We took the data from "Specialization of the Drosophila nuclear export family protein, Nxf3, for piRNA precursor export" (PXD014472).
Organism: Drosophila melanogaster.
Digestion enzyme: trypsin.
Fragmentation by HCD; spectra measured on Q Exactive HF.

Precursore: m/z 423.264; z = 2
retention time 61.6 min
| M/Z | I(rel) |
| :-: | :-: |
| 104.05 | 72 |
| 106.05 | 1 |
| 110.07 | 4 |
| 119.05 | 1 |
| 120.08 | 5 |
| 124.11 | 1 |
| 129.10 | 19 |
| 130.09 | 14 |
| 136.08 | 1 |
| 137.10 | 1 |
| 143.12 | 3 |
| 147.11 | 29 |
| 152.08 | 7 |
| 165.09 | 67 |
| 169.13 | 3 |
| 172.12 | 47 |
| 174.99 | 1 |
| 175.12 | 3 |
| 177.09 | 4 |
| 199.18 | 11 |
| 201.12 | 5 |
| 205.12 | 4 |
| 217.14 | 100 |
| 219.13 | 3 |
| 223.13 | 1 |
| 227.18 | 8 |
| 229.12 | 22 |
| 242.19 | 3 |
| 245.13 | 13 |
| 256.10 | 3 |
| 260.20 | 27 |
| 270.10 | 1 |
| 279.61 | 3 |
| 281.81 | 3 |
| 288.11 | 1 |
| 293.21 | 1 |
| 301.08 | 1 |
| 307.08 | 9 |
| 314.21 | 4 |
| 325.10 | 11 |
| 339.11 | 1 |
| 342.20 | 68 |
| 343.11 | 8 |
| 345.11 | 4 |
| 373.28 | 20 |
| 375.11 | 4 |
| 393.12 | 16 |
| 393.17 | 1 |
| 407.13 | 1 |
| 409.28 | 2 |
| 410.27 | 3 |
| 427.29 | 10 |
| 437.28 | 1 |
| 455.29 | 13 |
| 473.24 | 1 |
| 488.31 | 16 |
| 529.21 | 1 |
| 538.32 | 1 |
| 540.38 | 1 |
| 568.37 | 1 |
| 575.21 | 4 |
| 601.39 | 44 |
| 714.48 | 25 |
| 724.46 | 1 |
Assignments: 147.11 y1 +K, 260.20 y2 +L, 373.28 y3 +L, 488.31 y4 +D, 601.39 y5 +L, 714.48 y6 +L, 245.13 b2 +ML, 473.24 b4 +LD, 129.10 y1-H2O, 130.09 y1-NH3, 242.19 y2-H2O, 217.14 a2, 199.18 internal LL-CO, 201.12 internal LD-CO, 227.18 internal LL, 229.12 internal LD, 342.20 internal LLD, 455.29 internal LLDL, 104.05 M immonium
Interpretation: MLLDLLK, 99%
Modified residues: none
Matched intensity: 66%
Backbone bonds with an ion: 6 of 6
Measured neutral mass: 844.513 Da